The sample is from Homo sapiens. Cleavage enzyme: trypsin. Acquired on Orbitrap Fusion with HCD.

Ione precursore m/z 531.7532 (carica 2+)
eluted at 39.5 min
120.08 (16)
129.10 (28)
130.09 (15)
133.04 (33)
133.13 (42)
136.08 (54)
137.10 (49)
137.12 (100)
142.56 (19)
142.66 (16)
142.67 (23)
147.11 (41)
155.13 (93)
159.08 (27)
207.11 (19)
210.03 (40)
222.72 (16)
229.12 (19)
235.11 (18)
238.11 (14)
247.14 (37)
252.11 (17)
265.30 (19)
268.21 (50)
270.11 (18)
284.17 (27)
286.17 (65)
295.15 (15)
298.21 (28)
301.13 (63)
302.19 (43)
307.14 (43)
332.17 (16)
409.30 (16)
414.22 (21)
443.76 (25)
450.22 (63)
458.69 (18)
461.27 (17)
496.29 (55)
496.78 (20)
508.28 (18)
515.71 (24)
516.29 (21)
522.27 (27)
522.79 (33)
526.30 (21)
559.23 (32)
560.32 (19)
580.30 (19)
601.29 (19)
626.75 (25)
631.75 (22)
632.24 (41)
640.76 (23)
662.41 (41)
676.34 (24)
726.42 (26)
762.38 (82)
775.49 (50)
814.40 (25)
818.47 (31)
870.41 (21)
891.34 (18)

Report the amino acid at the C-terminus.
Lysine, i.e. K.

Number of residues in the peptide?
8 residues long.

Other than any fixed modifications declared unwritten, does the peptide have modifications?
Yep: a heavy SILAC label on K8.

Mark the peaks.
155.13 = y1, 268.21 = y2, 560.32 = y4, 762.38 = y6, 450.22 = y7^2+, 301.13 = b2, 632.24 = b5, 137.12 = y1-H2O, 136.08 = immonium Y

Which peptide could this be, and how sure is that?
YHSDEYIK(+8.01)
Probability correct: 0.99